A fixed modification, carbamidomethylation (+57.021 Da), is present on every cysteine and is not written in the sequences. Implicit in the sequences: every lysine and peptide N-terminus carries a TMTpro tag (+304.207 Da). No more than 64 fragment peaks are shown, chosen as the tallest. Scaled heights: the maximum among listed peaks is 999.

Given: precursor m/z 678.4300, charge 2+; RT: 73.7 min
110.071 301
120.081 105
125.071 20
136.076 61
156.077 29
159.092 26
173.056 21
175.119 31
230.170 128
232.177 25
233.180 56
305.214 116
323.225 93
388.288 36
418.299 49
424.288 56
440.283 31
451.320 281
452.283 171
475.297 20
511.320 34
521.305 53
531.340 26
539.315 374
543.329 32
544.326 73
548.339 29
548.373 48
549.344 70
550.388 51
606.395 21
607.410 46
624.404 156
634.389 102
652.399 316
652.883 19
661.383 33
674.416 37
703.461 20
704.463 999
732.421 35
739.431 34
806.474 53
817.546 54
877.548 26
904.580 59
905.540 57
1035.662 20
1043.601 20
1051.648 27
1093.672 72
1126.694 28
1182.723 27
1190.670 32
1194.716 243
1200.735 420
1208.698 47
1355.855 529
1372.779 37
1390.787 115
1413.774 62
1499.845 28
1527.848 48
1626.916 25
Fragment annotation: 451.320 y1 +K | 550.388 y2 +V | 607.410 y3 +G | 704.463 y4 +P | 817.546 y5 +I | 904.580 y6 +S | 452.283 b1 +F | 539.315 b2 +S | 652.399 b3 +I | 806.474 b5 +PG | 905.540 b6 +V | 521.305 b2-H2O | 634.389 b3-H2O | 424.288 a1 | 511.320 a2 | 624.404 a3 | 877.548 a6 | 1355.855 precursor | 120.081 imm F | 305.214 cleaved tag
Match: FSIPGVK (prob. 99%)
Modified residues: only the fixed ones; Precursor error: -1.1 ppm; Bond coverage: 6 of 6; Protein match: AHNAK nucleoprotein (Ahnak, A0ABK0LFP9); Residues: 668-674; Neutral mass: 1354.845 Da

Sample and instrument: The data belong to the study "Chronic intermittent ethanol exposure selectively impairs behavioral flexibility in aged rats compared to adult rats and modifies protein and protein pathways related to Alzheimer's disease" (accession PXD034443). Source organism: Rattus norvegicus. Experimental condition: material: hippocampus; time: young adult (8 weeks old at start); tmt mix: ethanol gavage and water gavage rats; fraction: 22. Enzyme used for proteolysis: trypsin. Acquisition was done on Q Exactive HF.